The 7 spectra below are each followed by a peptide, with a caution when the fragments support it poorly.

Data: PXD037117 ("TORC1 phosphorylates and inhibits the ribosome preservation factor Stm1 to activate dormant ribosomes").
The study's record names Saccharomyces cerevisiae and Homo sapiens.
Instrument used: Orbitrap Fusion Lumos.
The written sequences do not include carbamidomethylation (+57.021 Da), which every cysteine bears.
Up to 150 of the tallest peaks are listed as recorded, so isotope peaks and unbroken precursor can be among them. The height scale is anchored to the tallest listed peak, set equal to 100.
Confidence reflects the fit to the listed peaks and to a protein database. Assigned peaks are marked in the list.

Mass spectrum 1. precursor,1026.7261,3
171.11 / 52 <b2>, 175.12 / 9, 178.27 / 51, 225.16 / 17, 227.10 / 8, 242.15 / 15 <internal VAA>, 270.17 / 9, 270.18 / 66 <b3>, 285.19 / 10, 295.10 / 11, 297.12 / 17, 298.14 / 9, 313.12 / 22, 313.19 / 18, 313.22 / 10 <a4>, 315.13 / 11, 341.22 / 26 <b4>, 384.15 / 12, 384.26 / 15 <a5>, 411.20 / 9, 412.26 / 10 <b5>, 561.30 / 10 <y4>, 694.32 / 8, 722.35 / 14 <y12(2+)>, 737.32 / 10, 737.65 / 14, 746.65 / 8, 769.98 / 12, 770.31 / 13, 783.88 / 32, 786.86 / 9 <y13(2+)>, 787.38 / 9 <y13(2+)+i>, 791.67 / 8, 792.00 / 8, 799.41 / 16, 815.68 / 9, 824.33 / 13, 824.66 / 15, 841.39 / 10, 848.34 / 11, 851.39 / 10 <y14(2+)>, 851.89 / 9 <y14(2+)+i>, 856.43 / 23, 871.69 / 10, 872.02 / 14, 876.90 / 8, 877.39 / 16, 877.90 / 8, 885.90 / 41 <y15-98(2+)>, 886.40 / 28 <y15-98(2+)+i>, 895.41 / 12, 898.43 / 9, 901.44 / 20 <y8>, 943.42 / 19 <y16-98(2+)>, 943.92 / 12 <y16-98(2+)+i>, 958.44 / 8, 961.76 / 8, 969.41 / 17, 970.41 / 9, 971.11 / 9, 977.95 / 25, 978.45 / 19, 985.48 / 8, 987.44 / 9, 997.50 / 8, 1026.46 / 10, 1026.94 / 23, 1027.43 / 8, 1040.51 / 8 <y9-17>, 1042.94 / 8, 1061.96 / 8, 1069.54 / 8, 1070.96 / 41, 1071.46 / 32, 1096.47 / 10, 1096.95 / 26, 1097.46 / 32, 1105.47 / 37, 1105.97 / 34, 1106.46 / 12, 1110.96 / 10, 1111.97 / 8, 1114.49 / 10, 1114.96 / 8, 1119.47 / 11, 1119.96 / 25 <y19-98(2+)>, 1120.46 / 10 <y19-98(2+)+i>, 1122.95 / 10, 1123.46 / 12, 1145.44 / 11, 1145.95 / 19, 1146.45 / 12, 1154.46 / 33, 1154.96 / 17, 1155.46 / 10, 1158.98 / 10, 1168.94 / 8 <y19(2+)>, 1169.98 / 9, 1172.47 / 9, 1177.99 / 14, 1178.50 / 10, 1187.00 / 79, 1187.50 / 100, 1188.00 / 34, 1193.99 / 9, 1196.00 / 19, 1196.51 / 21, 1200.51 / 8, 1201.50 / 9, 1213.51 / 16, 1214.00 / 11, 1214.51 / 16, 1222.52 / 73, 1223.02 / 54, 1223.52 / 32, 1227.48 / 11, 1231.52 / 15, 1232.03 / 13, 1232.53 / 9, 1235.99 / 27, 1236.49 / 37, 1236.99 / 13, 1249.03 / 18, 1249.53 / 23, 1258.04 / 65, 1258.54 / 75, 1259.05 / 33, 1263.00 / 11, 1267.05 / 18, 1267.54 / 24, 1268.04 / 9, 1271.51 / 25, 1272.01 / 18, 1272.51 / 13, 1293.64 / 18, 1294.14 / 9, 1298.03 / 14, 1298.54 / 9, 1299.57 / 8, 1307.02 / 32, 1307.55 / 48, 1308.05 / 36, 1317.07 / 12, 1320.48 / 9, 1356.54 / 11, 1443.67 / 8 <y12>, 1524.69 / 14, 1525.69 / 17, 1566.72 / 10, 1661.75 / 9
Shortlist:
* GLVAAYS[Phospho]GES[Phospho]DS[Phospho]EEEQERGGPEREEK (95%)

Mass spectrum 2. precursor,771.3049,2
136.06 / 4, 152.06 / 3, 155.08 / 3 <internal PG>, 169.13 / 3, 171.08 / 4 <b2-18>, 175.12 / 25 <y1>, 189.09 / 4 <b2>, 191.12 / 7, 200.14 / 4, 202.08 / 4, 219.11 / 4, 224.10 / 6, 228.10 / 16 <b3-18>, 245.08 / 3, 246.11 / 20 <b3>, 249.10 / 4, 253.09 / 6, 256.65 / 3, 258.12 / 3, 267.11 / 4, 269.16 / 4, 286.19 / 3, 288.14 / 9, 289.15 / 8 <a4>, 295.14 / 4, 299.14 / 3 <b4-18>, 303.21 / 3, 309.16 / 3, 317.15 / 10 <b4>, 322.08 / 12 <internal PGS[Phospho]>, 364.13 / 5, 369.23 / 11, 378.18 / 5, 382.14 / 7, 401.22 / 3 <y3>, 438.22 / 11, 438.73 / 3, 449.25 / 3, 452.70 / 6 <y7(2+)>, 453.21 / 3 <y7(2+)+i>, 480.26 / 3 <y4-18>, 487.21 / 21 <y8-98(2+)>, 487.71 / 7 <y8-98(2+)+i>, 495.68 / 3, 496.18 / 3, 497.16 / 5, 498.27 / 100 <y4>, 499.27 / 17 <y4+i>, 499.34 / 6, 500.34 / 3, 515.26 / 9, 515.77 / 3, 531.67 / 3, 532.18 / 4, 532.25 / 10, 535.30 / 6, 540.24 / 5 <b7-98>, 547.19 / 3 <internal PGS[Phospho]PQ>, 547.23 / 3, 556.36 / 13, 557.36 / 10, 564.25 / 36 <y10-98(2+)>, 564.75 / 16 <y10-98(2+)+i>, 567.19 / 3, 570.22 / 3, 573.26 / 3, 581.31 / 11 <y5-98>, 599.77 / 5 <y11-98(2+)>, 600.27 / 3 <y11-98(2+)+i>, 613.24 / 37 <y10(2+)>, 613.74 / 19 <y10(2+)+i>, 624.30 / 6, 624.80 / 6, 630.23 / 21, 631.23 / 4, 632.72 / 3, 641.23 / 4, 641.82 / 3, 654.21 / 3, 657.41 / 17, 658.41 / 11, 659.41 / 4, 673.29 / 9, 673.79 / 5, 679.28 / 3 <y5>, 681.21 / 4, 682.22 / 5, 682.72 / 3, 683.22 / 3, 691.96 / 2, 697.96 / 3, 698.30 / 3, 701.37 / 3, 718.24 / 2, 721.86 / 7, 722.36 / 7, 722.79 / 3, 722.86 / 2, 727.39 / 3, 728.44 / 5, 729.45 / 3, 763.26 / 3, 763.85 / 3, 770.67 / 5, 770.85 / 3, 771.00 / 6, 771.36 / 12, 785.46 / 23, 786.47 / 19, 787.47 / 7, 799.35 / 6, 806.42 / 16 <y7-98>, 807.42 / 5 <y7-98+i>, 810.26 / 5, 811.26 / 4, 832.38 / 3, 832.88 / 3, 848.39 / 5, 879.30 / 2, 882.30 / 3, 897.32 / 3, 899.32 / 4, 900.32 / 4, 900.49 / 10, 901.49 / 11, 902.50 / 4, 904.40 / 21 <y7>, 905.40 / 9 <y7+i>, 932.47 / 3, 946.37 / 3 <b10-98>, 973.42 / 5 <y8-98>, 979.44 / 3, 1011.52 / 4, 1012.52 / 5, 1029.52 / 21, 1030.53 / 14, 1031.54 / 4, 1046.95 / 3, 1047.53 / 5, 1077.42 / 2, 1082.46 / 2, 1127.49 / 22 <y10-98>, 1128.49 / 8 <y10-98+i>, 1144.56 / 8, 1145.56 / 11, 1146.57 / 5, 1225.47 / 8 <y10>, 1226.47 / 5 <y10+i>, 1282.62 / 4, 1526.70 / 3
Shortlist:
* TSGAPGS[Phospho]PQT[Phospho]PPER (99%)

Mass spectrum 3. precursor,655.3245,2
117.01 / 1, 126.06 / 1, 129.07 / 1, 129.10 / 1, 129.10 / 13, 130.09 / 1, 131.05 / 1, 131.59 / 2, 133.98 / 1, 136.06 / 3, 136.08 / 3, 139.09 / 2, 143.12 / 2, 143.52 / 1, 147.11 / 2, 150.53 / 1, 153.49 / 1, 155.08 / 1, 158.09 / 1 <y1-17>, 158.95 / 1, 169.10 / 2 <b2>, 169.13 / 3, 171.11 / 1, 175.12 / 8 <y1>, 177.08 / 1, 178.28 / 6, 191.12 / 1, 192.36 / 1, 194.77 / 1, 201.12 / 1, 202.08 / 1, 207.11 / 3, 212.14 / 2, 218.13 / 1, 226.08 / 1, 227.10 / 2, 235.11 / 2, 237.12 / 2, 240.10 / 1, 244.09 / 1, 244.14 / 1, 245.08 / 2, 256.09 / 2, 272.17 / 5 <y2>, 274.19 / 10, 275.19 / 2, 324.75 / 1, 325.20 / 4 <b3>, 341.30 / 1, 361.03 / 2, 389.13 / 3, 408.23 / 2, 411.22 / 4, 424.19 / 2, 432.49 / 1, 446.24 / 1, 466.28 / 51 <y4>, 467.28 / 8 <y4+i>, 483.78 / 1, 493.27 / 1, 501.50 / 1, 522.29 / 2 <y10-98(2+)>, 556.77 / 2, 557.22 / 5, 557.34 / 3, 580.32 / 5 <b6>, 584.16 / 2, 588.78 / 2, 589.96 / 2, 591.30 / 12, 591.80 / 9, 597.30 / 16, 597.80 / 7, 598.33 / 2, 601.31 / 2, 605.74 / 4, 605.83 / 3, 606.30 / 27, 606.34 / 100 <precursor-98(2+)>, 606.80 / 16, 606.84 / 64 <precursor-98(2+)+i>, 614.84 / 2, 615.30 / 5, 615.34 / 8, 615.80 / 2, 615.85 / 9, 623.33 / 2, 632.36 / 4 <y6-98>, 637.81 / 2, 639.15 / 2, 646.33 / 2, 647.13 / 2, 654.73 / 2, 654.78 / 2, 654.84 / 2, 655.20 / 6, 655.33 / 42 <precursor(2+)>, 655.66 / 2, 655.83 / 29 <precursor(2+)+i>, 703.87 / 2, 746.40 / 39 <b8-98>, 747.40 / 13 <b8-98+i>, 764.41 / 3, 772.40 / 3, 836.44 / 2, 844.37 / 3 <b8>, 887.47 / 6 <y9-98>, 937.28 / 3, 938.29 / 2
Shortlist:
* APRPSAPS[Phospho]PPPR (99%)

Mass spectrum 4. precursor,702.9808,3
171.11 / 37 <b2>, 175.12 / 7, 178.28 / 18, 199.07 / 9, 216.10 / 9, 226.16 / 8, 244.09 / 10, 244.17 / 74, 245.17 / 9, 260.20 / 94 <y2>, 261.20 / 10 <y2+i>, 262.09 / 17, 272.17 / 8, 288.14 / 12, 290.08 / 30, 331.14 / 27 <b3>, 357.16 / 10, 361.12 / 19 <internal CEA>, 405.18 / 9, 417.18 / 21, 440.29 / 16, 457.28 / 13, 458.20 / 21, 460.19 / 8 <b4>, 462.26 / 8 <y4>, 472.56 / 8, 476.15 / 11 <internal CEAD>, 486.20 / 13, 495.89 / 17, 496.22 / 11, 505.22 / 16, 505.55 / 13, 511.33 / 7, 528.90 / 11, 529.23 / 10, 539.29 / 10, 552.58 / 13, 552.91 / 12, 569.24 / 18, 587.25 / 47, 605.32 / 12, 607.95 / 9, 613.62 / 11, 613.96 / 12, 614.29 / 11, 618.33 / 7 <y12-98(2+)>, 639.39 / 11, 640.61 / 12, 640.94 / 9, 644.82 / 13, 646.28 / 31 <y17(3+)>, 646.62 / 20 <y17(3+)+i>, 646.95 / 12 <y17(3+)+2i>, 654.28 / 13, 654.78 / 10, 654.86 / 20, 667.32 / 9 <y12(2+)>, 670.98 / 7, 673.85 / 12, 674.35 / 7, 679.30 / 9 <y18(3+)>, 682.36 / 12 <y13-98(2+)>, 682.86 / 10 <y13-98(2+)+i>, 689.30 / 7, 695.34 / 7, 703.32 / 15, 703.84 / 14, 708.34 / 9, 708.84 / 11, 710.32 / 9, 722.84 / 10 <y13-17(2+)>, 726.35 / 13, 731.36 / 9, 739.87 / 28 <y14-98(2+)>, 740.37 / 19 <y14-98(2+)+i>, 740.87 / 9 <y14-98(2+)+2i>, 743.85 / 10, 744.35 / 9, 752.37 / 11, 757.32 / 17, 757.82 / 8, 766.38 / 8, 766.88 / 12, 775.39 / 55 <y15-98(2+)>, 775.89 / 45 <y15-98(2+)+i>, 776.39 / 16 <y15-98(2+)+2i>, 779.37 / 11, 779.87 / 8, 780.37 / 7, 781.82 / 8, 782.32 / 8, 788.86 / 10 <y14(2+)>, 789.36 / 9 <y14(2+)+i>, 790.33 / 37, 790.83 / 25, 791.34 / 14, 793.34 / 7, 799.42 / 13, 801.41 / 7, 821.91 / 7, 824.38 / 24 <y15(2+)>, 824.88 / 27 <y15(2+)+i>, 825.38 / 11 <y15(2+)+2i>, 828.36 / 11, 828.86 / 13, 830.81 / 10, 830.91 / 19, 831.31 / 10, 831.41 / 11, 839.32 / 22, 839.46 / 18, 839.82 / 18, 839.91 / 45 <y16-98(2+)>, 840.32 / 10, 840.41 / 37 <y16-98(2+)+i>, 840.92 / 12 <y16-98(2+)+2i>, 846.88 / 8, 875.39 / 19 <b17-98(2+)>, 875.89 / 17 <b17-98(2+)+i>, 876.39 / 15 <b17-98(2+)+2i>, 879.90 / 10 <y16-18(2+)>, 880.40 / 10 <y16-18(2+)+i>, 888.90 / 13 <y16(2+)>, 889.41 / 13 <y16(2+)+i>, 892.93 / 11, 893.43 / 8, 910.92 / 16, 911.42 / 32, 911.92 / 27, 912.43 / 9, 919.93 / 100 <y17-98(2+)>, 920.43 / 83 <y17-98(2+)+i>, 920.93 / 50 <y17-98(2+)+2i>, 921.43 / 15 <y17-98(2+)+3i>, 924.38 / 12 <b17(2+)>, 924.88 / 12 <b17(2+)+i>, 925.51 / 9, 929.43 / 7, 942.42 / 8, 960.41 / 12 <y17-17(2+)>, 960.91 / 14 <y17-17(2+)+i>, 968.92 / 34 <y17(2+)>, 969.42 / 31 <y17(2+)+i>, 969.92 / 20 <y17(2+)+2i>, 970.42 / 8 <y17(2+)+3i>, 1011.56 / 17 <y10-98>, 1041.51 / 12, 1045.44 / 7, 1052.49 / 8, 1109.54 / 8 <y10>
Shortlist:
* AVCEADQSHGGPRS[Phospho]LSDIK (85%)
* AVCEADQSHGGPRSLS[Phospho]DIK (10%)
The peaks do not settle the modification site.

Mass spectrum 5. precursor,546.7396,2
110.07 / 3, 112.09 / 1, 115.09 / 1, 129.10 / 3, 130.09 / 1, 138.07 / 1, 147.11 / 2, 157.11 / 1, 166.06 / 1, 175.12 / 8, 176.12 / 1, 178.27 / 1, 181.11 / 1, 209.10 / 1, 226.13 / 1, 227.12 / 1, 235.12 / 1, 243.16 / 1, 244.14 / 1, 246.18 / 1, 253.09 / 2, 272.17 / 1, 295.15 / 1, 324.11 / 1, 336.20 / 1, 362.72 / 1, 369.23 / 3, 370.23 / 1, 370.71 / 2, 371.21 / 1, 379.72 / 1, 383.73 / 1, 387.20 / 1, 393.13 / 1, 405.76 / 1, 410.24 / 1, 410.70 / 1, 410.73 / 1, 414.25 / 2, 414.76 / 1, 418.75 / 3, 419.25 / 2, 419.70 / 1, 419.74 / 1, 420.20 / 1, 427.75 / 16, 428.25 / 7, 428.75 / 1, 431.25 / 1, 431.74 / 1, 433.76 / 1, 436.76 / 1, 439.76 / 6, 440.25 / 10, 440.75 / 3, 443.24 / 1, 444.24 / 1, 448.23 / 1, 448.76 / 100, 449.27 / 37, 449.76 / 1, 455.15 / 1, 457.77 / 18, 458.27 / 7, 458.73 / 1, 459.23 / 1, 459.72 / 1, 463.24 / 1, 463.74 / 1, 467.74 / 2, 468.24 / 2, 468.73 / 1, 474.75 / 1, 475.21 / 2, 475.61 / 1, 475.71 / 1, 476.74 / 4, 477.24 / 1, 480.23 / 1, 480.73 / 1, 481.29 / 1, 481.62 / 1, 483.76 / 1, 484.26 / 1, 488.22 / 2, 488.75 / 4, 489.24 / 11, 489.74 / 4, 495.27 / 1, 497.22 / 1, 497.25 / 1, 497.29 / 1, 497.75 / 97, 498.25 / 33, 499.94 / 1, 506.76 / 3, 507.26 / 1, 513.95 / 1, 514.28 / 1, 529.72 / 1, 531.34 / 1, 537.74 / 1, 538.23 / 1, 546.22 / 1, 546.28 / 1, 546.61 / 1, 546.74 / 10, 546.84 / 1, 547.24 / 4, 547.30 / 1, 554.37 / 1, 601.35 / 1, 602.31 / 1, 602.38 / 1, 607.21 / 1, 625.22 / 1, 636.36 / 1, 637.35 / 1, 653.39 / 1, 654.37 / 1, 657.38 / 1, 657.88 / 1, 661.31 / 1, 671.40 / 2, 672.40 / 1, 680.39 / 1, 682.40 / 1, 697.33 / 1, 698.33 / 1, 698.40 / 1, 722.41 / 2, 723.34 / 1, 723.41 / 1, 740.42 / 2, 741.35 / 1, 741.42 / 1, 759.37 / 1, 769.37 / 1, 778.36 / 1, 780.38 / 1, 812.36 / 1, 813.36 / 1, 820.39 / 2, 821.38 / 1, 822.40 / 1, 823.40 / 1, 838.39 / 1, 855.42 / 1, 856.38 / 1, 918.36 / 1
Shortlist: no confident match

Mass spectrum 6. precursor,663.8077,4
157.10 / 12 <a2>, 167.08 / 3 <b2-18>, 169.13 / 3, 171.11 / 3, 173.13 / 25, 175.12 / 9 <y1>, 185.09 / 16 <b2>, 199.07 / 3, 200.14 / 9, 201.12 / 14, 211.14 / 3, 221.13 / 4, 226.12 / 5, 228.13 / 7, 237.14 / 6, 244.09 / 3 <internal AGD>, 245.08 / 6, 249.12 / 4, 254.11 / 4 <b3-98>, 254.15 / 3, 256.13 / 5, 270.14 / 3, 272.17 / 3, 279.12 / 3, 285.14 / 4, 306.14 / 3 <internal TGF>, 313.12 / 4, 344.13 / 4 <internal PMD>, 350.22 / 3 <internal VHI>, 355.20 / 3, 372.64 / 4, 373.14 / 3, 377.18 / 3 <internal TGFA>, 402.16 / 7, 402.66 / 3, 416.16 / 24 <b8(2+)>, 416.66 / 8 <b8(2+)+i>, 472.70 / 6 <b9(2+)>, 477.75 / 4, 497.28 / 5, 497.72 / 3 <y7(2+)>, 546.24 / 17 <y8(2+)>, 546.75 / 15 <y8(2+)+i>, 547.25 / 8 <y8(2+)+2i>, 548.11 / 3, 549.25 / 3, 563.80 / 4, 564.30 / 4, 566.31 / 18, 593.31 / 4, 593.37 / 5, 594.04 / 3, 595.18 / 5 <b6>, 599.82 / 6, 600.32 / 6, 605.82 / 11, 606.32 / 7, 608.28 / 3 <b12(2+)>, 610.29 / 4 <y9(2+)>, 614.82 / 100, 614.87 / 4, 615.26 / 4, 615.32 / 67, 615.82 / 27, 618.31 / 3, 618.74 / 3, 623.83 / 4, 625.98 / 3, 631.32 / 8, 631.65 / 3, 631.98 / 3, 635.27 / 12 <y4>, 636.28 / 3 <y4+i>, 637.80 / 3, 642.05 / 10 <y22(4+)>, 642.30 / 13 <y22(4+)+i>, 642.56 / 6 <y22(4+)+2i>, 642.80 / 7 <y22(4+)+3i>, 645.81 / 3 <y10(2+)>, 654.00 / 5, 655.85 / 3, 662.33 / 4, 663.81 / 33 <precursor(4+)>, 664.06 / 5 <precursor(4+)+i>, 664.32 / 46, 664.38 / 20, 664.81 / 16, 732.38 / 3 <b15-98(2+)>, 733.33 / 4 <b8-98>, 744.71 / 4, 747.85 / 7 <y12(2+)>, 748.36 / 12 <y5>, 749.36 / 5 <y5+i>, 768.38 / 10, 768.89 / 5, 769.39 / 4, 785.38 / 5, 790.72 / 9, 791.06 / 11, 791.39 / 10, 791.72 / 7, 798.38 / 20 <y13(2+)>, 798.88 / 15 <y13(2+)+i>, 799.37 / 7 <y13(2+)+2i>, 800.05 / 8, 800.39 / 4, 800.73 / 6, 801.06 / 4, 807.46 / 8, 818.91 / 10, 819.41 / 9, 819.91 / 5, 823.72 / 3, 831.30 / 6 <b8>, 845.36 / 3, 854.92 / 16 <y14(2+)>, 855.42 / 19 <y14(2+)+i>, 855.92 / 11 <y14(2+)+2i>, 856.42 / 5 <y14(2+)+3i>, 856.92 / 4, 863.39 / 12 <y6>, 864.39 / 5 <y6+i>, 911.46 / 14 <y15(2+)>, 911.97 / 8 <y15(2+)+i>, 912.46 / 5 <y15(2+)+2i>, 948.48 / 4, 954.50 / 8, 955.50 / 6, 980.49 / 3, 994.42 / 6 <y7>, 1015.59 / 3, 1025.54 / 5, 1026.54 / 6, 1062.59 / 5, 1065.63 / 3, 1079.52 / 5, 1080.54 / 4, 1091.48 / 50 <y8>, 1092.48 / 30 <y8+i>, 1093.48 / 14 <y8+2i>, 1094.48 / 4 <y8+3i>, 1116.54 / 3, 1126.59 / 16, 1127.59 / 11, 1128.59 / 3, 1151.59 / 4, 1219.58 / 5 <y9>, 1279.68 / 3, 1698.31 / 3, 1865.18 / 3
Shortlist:
* SPS[Phospho]AGDVHILTGFAKPMDIYCHR (70%)
* S[Phospho]PSAGDVHILTGFAKPMDIYCHR (30%)
The peaks do not settle the modification site.

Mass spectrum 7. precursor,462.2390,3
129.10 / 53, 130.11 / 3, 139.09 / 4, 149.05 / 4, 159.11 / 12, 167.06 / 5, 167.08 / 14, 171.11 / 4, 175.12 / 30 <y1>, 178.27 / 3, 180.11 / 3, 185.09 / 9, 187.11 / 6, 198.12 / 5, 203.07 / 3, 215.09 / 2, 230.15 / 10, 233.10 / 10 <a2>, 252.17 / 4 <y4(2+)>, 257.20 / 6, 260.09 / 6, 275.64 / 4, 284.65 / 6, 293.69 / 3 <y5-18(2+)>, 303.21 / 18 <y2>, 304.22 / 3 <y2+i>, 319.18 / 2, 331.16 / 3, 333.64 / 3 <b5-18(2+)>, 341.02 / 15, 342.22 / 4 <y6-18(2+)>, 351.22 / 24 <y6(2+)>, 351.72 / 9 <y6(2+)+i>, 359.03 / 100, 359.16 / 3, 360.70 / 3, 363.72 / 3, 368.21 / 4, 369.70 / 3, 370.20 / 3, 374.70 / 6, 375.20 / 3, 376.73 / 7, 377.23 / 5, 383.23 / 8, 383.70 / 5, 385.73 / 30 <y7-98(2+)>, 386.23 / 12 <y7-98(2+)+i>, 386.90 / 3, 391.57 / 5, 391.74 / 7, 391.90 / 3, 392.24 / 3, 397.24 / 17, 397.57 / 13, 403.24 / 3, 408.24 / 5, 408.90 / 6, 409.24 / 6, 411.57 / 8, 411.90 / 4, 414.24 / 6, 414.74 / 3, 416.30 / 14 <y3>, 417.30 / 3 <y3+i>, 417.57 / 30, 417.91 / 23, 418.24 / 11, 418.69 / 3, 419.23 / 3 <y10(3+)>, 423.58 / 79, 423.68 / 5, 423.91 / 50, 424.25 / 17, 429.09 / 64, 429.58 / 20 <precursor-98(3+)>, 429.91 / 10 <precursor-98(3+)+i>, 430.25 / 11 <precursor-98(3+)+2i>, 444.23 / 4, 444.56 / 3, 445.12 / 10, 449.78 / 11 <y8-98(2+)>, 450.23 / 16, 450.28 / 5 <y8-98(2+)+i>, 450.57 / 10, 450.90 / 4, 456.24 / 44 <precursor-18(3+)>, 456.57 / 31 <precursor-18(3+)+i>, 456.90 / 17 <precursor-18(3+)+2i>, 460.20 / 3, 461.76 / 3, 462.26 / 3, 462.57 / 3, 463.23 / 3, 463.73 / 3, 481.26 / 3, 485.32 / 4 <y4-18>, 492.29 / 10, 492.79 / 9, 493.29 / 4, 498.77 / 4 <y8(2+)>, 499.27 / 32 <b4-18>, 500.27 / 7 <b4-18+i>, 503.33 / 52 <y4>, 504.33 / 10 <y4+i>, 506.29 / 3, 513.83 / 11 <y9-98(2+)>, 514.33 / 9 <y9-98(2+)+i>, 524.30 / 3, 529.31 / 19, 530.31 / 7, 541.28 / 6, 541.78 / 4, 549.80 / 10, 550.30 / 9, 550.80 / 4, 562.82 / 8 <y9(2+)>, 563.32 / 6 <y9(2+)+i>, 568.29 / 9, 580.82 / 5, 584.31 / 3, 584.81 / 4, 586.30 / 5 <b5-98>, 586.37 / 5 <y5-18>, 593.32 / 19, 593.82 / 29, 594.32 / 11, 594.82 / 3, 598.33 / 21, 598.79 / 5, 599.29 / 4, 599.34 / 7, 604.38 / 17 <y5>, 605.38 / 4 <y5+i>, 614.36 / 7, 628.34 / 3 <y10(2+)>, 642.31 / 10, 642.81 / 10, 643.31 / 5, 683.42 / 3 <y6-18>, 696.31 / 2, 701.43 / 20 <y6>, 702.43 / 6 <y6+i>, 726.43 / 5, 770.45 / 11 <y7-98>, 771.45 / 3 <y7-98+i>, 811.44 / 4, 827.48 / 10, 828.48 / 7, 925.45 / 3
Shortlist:
* EMKKS[Phospho]PTSLKR (99%)